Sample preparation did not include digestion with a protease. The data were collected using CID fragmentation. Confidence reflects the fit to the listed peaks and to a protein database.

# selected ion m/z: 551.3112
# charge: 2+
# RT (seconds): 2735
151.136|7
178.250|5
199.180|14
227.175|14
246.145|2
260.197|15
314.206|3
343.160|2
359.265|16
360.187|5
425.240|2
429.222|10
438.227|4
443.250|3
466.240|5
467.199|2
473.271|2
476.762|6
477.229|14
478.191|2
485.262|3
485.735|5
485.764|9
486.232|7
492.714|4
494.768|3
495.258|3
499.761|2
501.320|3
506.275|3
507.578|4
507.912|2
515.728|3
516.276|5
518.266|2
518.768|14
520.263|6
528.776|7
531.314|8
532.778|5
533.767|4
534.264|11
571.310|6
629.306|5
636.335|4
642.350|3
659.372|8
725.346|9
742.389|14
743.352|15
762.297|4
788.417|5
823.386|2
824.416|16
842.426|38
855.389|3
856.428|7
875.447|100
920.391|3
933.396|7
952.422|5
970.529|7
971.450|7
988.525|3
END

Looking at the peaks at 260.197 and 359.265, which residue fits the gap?
The spacing comes out at 99.068. That corresponds to valine (V), residue mass 99.068.

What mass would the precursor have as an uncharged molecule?
1100.608 Da [(m/z − 1.00728) × 2].

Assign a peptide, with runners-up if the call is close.
LLSEQGDVKL (high, 99%)

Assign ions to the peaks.
199.180 a2, 227.175 b2, 260.197 y2, 314.206 b3, 359.265 y3, 425.240 b4-H2O, 429.222 y8-H2O^2, 438.227 y8^2, 443.250 b4, 476.762 b9-H2O^2, 485.764 b9^2, 494.768 y9^2, 531.314 y5, 571.310 b5, 642.350 y6-NH3, 659.372 y6, 725.346 b7-H2O, 743.352 b7, 788.417 y7, 824.416 b8-H2O, 842.426 b8, 875.447 y8, 970.529 b9, 988.525 y9
Probably co-isolated: NHTIYINNL, 2+, precursor 551.29. Ions: 246.145 y2, 360.187 y3, 466.240 b4, 473.271 y4, 629.306 b5, 636.335 y5, 742.389 b6, 856.428 b7